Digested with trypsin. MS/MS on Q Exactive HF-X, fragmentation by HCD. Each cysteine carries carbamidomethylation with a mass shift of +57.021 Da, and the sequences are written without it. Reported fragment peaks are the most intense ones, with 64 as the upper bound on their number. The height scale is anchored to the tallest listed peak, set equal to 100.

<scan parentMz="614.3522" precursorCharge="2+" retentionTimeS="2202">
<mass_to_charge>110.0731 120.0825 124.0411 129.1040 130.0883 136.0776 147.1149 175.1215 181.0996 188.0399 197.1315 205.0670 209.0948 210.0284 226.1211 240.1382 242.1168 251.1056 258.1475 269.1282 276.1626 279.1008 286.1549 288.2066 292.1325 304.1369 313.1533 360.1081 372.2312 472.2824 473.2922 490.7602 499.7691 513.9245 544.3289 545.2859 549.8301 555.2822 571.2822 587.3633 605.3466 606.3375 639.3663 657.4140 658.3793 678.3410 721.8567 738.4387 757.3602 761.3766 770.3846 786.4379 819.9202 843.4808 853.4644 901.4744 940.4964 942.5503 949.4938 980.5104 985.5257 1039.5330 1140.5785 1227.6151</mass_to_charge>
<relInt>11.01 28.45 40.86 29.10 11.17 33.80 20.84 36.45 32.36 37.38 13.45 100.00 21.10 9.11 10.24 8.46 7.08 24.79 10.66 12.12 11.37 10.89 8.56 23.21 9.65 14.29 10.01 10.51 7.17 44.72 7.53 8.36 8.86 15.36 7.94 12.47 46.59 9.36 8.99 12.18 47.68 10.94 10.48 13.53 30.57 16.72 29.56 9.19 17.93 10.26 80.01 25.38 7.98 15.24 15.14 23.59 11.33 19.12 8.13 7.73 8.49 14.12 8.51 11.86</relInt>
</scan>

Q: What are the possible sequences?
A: ERVGELAANIR
Conf.: secure, 99%
Alternatives: -

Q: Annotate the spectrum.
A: 175.1215 = y1+, 269.1282 = b2-NH3+, 286.1549 = b2+, 288.2066 = y2+, 473.2922 = y4+, 544.3289 = y5+, 549.8301 = y10++, 605.3466 = p-H2O++, 657.4140 = y6+, 843.4808 = y8+, 940.4964 = b9+, 942.5503 = y9+
Likely interfering peptide: GM(+15.99)VPSGASTGEHEAVELR, charge 3, m/z 614.97; its peaks: 205.0670 = b2+, 304.1369 = b3+, 587.3633 = y5+, 853.4644 = y7+, 1039.5330 = y9+, 1140.5785 = y10+, 1227.6151 = y11+